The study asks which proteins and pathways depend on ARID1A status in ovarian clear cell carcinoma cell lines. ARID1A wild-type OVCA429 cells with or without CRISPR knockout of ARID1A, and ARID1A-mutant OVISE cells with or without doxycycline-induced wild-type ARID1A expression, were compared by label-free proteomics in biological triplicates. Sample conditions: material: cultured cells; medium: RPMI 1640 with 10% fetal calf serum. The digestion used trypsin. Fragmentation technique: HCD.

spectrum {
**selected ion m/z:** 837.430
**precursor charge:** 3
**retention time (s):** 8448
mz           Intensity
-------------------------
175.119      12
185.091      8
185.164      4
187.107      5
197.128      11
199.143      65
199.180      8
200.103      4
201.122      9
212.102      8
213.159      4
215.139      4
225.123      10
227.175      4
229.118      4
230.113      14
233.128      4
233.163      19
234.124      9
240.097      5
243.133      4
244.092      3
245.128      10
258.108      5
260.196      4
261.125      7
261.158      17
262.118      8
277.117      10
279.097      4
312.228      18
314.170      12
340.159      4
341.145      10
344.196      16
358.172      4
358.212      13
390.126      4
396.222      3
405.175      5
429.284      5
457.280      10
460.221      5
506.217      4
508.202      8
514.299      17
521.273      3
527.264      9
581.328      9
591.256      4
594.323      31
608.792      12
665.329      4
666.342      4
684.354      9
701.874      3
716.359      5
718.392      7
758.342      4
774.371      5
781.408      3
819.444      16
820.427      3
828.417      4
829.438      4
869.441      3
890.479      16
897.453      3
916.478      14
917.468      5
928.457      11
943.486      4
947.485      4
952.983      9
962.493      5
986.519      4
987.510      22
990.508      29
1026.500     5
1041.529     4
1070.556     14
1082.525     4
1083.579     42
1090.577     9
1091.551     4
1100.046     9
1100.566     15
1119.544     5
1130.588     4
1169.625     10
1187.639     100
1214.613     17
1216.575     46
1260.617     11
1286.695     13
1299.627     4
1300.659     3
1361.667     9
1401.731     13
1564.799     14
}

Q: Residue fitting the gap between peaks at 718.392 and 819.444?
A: The interval measures 101.052 and matches threonine (T), residue mass 101.048.

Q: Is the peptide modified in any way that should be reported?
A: The answer is yes: deamidation on Q6.

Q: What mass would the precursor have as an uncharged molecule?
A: Mass (neutral) 2509.268 Da, computed as (m/z − 1.00728) × 3.

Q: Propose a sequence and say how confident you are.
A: VVIFEQ(deam)TQYDVPSLATHSAYLK (very likely, 90%) or VVIFEQTQ(deam)YDVPSLATHSAYLK (long shot, 5%)
Too few site-determining ions to place the modification firmly.

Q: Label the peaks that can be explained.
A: y2 (260.196), y5 (581.328), y6 (718.392), y7 (819.444), y8 (890.479), y10 (1090.577), y11 (1187.639), y11(2+) (594.323), y12 (1286.695), y13 (1401.731), y14 (1564.799), y16(2+) (897.453), y18(2+) (1026.500), y19(2+) (1100.046), b2 (199.143), b3 (312.228), y9-NH3 (986.519), y11-H2O (1169.625), y17-H2O(2+) (952.983), b9-H2O (1091.551), internal TQYD (508.202)